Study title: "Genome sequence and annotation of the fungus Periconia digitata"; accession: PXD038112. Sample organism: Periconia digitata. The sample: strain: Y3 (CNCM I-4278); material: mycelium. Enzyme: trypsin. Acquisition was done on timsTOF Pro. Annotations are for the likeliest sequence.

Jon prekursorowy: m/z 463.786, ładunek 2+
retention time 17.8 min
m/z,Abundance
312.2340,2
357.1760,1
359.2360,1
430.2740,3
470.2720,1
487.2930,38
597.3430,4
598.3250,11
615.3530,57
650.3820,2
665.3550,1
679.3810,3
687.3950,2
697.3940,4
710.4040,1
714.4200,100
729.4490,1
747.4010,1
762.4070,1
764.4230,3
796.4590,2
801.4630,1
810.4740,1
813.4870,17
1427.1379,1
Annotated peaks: 359.2360 [y3]; 430.2740 [y4]; 487.2930 [y5]; 615.3530 [y6]; 714.4200 [y7]; 813.4870 [y8]; 470.2720 [y5-NH3]; 598.3250 [y6-NH3]; 697.3940 [y7-NH3]; 796.4590 [y8-NH3]
Assignment: LVVQGALAR
Reliability: 0.99
Competing matches: none
Molecular formula: C41H75N13O11 | Calculated mass: 925.5709 Da | Backbone bonds with an ion: 6 of 8 | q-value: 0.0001 | Precursor neutral mass: 925.557 Da | Order taken from the database: L7-R9